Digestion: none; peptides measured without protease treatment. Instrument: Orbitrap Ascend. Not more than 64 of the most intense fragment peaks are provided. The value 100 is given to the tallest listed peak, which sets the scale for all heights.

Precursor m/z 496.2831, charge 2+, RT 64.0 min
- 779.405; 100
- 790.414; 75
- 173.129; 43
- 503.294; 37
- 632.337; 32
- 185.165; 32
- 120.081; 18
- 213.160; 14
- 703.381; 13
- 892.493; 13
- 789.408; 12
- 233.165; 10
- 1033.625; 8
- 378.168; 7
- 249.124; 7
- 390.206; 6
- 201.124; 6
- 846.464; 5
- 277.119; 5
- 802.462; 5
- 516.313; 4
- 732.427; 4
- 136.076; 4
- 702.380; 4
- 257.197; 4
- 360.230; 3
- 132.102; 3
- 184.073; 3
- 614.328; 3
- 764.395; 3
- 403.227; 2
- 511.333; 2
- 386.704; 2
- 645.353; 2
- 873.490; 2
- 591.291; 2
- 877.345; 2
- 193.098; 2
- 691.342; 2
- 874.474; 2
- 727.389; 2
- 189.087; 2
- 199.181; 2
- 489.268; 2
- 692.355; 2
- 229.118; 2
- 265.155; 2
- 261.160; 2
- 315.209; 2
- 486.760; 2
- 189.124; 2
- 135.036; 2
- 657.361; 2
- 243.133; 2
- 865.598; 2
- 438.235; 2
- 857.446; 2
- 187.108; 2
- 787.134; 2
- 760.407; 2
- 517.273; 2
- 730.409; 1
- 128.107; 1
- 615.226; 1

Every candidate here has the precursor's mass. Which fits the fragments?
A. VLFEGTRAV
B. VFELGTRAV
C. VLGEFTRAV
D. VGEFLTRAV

Chosen: A (VLFEGTRAV).

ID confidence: 0.99
Identified fragments:
189.124 y(2)
503.294 y(5)
632.337 y(6)
779.405 y(7)
390.206 y(7)^2
892.493 y(8)
213.160 b(2)
360.230 b(3)
489.268 b(4)
874.474 b(8)
614.328 y(6)-H2O
438.235 y(8)-NH3^2
857.446 b(8)-NH3
185.165 a(2)
233.165 internal-LF-CO
249.124 internal-FE-CO
261.160 internal-LF
277.119 internal-FE
120.081 Imm-F